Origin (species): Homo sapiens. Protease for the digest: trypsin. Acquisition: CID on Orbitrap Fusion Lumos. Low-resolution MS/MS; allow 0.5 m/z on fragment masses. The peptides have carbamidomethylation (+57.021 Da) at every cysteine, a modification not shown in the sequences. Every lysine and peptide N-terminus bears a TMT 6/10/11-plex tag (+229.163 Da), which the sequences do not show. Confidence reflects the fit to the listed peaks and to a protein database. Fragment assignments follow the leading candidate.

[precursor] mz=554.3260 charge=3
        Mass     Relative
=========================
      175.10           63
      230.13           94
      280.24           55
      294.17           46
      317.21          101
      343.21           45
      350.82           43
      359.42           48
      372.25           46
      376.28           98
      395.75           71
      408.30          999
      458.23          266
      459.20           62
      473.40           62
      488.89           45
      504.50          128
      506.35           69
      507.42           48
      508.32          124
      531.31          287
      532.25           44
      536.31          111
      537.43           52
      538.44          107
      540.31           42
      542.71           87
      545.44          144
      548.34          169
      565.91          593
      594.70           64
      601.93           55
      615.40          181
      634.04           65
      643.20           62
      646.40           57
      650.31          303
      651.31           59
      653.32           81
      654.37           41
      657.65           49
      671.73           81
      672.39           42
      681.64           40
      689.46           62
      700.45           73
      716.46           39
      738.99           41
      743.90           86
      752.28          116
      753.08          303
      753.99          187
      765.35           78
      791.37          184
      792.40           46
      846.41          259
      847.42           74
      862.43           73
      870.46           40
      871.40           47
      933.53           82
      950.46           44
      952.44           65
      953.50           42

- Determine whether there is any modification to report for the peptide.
  Modifications to report: none.

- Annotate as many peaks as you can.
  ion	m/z
y1 +R	175.10
y5	531.31
y6 +D	646.40
y8 +AE	846.41
b3^2 +KLD	408.30
b5^2 +AE	508.32
b6^2 +D	565.91
b7^2 +V	615.40
b8^2 +I	671.73
b10^2 +GS	743.90
precursor-18^3	548.34
y5+i	532.25
y8+i	847.42

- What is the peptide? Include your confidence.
  KLDAEDVIGSR
How sure: 99%

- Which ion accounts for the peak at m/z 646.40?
  The peak at m/z 646.40 is the ion y6, which here means the last 6 residues (DVIGSR), charge 1+.